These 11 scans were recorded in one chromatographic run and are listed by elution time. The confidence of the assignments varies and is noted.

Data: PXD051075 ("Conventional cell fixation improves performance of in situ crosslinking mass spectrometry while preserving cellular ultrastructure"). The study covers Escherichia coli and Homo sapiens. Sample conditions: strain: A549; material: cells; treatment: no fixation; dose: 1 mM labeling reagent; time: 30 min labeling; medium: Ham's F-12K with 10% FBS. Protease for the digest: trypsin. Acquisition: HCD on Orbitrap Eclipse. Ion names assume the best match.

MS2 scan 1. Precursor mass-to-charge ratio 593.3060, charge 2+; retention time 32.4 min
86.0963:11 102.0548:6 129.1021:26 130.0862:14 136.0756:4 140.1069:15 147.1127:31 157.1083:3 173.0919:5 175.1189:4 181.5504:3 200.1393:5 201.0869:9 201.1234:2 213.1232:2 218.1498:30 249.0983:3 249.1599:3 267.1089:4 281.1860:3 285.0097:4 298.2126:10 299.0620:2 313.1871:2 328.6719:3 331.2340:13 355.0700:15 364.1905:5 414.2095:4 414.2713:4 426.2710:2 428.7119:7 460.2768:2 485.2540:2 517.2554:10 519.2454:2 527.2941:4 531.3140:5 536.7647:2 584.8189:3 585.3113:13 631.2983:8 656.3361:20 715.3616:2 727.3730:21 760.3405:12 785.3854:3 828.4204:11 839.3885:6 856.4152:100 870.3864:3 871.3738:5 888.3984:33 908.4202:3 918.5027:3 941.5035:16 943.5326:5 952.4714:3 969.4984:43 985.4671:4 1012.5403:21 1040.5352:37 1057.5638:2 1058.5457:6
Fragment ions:
- 175.1189: y1 +R
- 517.2554: y4 +PNM
- 631.2983: y5 +N
- 760.3405: y6 +E
- 888.3984: y7 +Q
- 536.7647: y8++ +K(+56.03)
- 298.2126: b2 +LK(+56.03)
- 426.2710: b3 +Q
- 157.1083: y1-H2O
- 870.3864: y7-H2O
- 871.3738: y7-NH3
- 281.1860: b2-NH3
- 86.0963: imm. L/I
- 102.0548: imm. E
Leading candidate: LK(+56.03)QENPNMR (confidence 90%)
Species: Homo sapiens; Precursor neutral mass: 1184.597 Da; Order taken from the database: P6-M8

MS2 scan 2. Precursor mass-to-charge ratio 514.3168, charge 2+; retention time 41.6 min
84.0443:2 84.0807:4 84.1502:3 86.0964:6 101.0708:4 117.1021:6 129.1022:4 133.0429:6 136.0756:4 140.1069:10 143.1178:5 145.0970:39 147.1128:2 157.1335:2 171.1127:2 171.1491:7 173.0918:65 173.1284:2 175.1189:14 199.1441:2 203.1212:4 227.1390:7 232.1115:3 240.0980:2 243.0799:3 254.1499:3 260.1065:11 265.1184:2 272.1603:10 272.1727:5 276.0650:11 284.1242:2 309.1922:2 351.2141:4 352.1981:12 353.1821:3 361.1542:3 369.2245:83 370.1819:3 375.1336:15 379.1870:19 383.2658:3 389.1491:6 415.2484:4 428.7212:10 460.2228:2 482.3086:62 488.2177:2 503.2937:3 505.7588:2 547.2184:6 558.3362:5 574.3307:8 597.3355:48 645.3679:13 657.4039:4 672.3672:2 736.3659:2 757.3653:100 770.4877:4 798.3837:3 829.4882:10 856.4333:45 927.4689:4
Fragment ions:
- 175.1189: y1 +R
- 503.2937: y5
- 574.3307: y6 +A
- 645.3679: y7 +A
- 829.4882: y8 +K(+56.03)
- 415.2484: y8++
- 199.1441: b2 +VV
- 383.2658: b3 +K(+56.03)
- 171.1491: a2
- 86.0964: imm. L/I
Leading candidate: VVK(+56.03)AASGALR (confidence 40%)
Precursor neutral mass: 1026.619 Da

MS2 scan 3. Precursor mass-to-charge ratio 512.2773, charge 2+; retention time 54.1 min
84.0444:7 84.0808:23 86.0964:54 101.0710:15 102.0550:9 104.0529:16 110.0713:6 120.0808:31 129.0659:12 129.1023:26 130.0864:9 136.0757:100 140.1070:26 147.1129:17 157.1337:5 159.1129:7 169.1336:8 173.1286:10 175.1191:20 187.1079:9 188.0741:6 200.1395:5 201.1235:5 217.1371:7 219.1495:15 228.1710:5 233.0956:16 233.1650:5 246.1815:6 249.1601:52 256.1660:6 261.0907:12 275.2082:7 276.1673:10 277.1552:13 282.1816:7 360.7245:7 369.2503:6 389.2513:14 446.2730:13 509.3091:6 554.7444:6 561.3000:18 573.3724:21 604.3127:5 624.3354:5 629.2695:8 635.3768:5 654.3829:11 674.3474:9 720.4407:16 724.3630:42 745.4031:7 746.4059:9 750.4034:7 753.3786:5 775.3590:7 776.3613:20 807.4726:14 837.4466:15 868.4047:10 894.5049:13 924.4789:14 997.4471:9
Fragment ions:
- 175.1191: y1 +R
- 446.2730: y3 +SK(+56.03)
- 561.3000: y4 +D
- 724.3630: y5 +Y
- 837.4466: y6 +I
- 924.4789: y7 +S
- 187.1079: b2 +VS
- 282.1816: b3-H2O
- 159.1129: a2
- 86.0964: imm. L/I
- 136.0757: imm. Y
Leading candidate: VSIYDSK(+56.03)R (confidence 90%)
Species: Homo sapiens; Precursor neutral mass: 1022.540 Da; Order taken from the database: S6-K7

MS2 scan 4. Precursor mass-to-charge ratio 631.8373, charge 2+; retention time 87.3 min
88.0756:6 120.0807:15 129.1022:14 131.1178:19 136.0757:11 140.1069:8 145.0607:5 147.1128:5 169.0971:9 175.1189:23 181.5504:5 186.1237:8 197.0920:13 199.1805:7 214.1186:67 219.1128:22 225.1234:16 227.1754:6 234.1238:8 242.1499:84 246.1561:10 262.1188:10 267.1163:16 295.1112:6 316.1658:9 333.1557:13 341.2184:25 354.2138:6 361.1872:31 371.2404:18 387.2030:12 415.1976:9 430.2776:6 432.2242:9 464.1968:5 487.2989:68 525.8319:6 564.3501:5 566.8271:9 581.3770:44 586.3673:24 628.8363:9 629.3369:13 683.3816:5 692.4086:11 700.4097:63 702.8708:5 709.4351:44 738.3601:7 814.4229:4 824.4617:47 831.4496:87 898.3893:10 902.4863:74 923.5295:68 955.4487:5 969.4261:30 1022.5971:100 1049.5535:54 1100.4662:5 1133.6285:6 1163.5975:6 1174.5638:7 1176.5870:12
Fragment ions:
- 175.1189: y1 +R
- 246.1561: y2 +A
- 430.2776: y3 +K(+56.03)
- 487.2989: y4 +G
- 586.3673: y5 +V
- 700.4097: y6 +N
- 831.4496: y7 +M
- 902.4863: y8 +A
- 1049.5535: y9 +F
- 1163.5975: y10 +N
- 214.1186: b2 +VN
- 361.1872: b3 +F
- 432.2242: b4 +A
- 683.3816: y6-NH3
- 814.4229: y7-NH3
- 197.0920: b2-NH3
- 415.1976: b4-NH3
- 186.1237: a2
- 219.1128: int FA
- 234.1238: int NF-CO
- 242.1499: int GK(+56.03)
- 262.1188: int NF
- 333.1557: int NFA
- 341.2184: int VGK(+56.03)
- 464.1968: int NFAM
- 120.0807: imm. F
Leading candidate: VNFAMNVGK(+56.03)AR (confidence 90%)
Species: Homo sapiens; Precursor neutral mass: 1261.660 Da; Order taken from the database: none

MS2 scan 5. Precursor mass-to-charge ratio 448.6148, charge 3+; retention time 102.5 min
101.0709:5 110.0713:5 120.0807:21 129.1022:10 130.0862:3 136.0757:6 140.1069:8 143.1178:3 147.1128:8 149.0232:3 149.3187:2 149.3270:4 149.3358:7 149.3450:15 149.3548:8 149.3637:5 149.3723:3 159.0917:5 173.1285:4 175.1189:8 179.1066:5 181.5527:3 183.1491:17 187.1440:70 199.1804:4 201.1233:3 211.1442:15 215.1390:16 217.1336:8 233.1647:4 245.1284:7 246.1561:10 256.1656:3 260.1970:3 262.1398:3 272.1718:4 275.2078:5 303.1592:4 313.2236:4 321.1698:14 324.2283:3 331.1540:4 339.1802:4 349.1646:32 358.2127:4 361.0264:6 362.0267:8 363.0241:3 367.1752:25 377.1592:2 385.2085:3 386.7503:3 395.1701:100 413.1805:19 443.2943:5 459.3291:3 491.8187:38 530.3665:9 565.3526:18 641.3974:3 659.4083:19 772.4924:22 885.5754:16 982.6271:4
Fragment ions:
- 147.1128: y1 +K
- 275.2078: y2 +K
- 459.3291: y3 +K(+56.03)
- 530.3665: y4 +A
- 659.4083: y5 +E
- 772.4924: y6 +I
- 386.7503: y6++
- 885.5754: y7 +L
- 443.2943: y7++
- 982.6271: y8 +P
- 491.8187: y8++
- 565.3526: y9++ +F
- 215.1390: b2 +TL
- 129.1022: y1-H2O
- 130.0862: y1-NH3
- 641.3974: y5-H2O
- 187.1440: a2
- 324.2283: int PLI
- 358.2127: int LFP
- 385.2085: int EAK(+56.03)
- 120.0807: imm. F
Leading candidate: TLFPLIEAK(+56.03)KK (confidence 75%); or TLFPLIEAKK(+56.03)K (confidence 15%)
Same sequence; the site is what is uncertain.
Species: Homo sapiens; Precursor neutral mass: 1342.823 Da

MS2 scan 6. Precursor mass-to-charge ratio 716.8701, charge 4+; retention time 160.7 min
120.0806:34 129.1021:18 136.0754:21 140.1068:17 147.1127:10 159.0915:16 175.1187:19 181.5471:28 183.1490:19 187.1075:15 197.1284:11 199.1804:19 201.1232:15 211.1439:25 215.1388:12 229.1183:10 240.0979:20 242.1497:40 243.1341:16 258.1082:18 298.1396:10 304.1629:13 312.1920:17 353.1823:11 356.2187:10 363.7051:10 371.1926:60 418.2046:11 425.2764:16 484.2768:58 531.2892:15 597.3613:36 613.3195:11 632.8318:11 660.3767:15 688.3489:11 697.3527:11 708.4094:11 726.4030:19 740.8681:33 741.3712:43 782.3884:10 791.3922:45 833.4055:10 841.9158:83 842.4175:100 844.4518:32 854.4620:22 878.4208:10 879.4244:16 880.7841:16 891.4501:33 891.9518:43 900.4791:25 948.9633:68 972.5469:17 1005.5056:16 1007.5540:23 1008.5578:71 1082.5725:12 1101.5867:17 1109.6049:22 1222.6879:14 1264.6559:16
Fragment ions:
- 175.1187: y1 +R
- 304.1629: y2 +E
- 418.2046: y3 +N
- 531.2892: y4 +L
- 844.4518: y6 +EK(+56.03)
- 972.5469: y7 +K
- 1101.5867: y8 +E
- 1264.6559: y9 +Y
- 632.8318: y9++
- 697.3527: y10++ +E
- 740.8681: y11++ +S
- 791.3922: y12++ +T
- 841.9158: y13++ +T
- 891.4501: y14++ +V
- 948.9633: y15++ +D
- 1005.5056: y16++ +L
- 242.1497: b2 +IQ
- 371.1926: b3 +E
- 484.2768: b4 +I
- 597.3613: b5 +I
- 726.4030: b6 +E
- 854.4620: b7 +Q
- 1082.5725: b9 +LD
- 688.3489: y10-H2O++
- 782.3884: y12-H2O++
- 833.4055: y13-NH3++
- 353.1823: b3-H2O
- 201.1232: int VT
- 215.1388: int EI-CO
- 229.1183: int LD
- 240.0979: int QE-H2O
- 243.1341: int EI
- 258.1082: int QE
- 356.2187: int EII
- 136.0754: imm. Y
- 741.3712: y11++ isotope
- 842.4175: y13++ isotope
- 891.9518: y14++ isotope
Leading candidate: IQEIIEQLDVTTSEYEKEK(+56.03)LNER as its M+1 isotope (confidence 85%)
Species: Homo sapiens; Precursor neutral mass: 2863.451 Da (M+1 peak); Order taken from the database: I1-Q2, E18-K19

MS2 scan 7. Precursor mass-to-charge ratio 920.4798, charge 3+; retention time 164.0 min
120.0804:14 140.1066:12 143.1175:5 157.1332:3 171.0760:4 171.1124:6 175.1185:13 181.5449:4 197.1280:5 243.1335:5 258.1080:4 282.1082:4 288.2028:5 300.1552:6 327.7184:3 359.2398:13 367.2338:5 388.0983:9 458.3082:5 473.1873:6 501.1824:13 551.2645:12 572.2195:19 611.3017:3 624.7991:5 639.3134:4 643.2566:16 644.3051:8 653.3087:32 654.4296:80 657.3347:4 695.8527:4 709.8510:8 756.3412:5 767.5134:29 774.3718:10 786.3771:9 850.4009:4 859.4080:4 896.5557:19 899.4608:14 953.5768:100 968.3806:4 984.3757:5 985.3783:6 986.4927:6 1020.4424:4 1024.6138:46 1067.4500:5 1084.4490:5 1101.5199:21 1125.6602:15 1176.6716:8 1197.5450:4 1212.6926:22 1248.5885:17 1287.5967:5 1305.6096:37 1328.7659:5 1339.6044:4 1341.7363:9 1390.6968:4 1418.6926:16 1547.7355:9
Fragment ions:
- 175.1185: y1 +R
- 288.2028: y2 +I
- 359.2398: y3 +A
- 458.3082: y4 +V
- 654.4296: y6 +PV
- 327.7184: y6++
- 767.5134: y7 +I
- 896.5557: y8 +E
- 953.5768: y9 +G
- 1024.6138: y10 +A
- 1125.6602: y11 +T
- 1212.6926: y12 +S
- 1341.7363: y13 +E
- 657.3347: b5
- 786.3771: b6 +E
- 899.4608: b7 +L
- 986.4927: b8 +S
- 1101.5199: b9 +D
- 551.2645: b9++
- 1248.5885: b10 +F
- 624.7991: b10++
- 1305.6096: b11 +G
- 653.3087: b11++
- 1418.6926: b12 +L
- 709.8510: b12++
- 1547.7355: b13 +E
- 774.3718: b13++
- 1287.5967: b11-H2O
- 644.3051: b11-H2O++
- 859.4080: b15-H2O++
- 157.1332: a1
- 1390.6968: a12
- 143.1175: int GL-CO
- 171.1124: int GL
- 197.1280: int PV
- 243.1335: int EL
- 258.1080: int AGE
- 300.1552: int GLE
- 367.2338: int PVVA
- 120.0804: imm. F
Leading candidate: K(+56.03)TFSHELSDFGLESTAGEIPVVAIR (confidence 75%); or (+56.03)-KTFSHELSDFGLESTAGEIPVVAIR (confidence 15%)
Same sequence; the site is what is uncertain.
Species: Homo sapiens; Precursor neutral mass: 2758.418 Da

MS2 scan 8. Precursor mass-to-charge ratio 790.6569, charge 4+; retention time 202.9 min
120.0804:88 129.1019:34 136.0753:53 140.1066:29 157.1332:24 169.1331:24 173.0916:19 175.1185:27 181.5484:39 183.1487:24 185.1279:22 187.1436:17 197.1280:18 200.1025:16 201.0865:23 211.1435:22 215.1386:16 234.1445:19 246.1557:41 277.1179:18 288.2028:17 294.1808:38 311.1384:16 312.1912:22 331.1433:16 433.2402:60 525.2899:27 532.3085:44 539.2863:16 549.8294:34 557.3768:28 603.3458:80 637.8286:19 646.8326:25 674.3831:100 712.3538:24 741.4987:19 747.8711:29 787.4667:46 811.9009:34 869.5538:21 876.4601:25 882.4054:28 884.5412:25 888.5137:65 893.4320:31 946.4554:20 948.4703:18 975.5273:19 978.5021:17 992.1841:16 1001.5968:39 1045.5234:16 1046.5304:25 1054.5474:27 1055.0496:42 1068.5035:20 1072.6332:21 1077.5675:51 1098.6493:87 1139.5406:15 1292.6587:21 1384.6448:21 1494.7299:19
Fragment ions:
- 234.1445: y2 +SK
- 433.2402: y5 +GAA
- 532.3085: y6 +V
- 603.3458: y7 +A
- 674.3831: y8 +A
- 787.4667: y9 +L
- 888.5137: y10 +T
- 1001.5968: y11 +L
- 1098.6493: y12 +P
- 549.8294: y12++
- 201.0865: b2 +AE
- 978.5021: b9
- 1077.5675: b10 +V
- 539.2863: b10++
- 1292.6587: b12 +SQ
- 646.8326: b12++
- 712.3538: b13++ +M
- 1494.7299: b14 +A
- 747.8711: b14++
- 811.9009: b15++ +Q
- 893.4320: b16++ +Y
- 129.1019: y1-H2O
- 637.8286: b12-H2O++
- 173.0916: a2
- 157.1332: int LA-CO
- 183.1487: int PL-CO
- 185.1279: int LA
- 187.1436: int LT-CO
- 197.1280: int LT-H2O
- 200.1025: int AQ
- 211.1435: int PL
- 215.1386: int LT
- 277.1179: int FE
- 294.1808: int PLT-H2O
- 311.1384: int YF
- 312.1912: int PLT
- 331.1433: int QMA
- 120.0804: imm. F
- 136.0753: imm. Y
Leading candidate: AEASQLGHK(+56.03)VSQMAQYFEPLTLAAVGAASK (confidence 50%)
Precursor neutral mass: 3158.598 Da

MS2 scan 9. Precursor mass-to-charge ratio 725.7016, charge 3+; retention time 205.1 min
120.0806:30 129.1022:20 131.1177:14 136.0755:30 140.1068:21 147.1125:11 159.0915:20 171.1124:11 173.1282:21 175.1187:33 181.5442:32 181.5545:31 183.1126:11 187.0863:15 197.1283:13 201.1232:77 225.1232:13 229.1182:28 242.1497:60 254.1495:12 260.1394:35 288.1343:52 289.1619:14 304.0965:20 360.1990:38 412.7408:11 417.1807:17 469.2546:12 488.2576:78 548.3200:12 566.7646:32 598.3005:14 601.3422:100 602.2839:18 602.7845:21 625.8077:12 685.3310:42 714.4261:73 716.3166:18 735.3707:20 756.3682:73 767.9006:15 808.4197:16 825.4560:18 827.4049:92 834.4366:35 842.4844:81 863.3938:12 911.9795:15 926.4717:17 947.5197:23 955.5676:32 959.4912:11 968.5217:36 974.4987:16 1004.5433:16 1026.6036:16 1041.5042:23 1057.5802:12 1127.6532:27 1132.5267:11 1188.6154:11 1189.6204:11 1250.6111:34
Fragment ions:
- 175.1187: y1 +R
- 548.3200: y4 +PYI
- 1057.5802: y8
- 1188.6154: y9 +M
- 229.1182: b2 +DL
- 201.1232: a2
- 136.0755: imm. Y
- 1189.6204: y9 isotope
Leading candidate: DLANDIMTLMSHTK(+56.03)PYIR (confidence 40%)
Precursor neutral mass: 2174.083 Da

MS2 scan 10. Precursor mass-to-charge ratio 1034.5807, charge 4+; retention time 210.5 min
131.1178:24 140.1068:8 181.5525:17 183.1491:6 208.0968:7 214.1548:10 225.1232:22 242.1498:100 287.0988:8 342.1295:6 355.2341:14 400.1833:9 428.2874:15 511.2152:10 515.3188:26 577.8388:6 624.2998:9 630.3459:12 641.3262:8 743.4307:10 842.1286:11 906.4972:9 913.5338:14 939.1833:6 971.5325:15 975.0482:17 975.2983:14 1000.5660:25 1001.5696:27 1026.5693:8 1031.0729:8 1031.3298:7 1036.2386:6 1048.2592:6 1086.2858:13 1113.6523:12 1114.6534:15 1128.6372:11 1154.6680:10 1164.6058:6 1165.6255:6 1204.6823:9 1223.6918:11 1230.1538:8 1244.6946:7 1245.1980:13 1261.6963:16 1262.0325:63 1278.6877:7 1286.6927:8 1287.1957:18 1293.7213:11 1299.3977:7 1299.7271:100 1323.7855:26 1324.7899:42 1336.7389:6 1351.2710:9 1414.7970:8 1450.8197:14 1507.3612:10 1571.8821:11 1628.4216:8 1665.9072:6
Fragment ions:
- 428.2874: y4
- 515.3188: y5 +S
- 630.3459: y6 +D
- 743.4307: y7 +L
- 913.5338: y9 +GL
- 1000.5660: y10 +S
- 1113.6523: y11 +L
- 1323.7855: y13 +PL
- 242.1498: b2 +LQ
- 355.2341: b3 +L
- 641.3262: b6 +N(+0.98)GN
- 225.1232: b2-NH3
- 624.2998: b6-NH3
- 214.1548: a2
- 287.0988: int N(+0.98)GN
- 342.1295: int PED
- 400.1833: int LN(+0.98)GN
- 1001.5696: y10 isotope
- 1114.6534: y11 isotope
Leading candidate: LQLN(+0.98)GNLQLELAQVLAQERPKLPEDPLLSGLLDSPALK (confidence 80%); or LQLNGN(+0.98)LQLELAQVLAQERPKLPEDPLLSGLLDSPALK (confidence 10%)
Same sequence; the site is what is uncertain.
Species: Homo sapiens; Precursor neutral mass: 4134.294 Da

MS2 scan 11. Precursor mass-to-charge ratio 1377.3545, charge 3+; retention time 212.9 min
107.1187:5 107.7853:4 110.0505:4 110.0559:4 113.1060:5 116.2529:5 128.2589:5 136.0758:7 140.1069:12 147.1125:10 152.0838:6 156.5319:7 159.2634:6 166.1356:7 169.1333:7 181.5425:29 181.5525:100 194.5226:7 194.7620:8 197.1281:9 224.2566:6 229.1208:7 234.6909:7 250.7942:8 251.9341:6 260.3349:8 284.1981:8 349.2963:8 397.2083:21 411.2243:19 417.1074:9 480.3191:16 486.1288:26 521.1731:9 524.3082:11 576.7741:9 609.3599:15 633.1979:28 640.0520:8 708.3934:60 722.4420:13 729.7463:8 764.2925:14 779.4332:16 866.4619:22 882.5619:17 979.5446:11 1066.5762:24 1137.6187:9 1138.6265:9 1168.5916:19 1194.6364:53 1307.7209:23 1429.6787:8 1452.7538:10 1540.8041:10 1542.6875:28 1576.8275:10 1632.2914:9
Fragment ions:
- 147.1125: y1 +K
- 397.2083: y3 +SY
- 708.3934: y6 +PLT
- 779.4332: y7 +A
- 866.4619: y8 +S
- 979.5446: y9 +L
- 1066.5762: y10 +S
- 1137.6187: y11 +A
- 1194.6364: y12 +G
- 1307.7209: y13 +L
- 284.1981: int ILG
- 136.0758: imm. Y
- 1138.6265: y11 isotope
Leading candidate: NMSYQGFTK(+56.03)DN(+0.98)GVVPVVKELMGEEILGASLSAPLTSYK (confidence 30%); or N(+0.98)MSYQGFTK(+56.03)DNGVVPVVKELMGEEILGASLSAPLTSYK (confidence 5%)
Precursor neutral mass: 4129.042 Da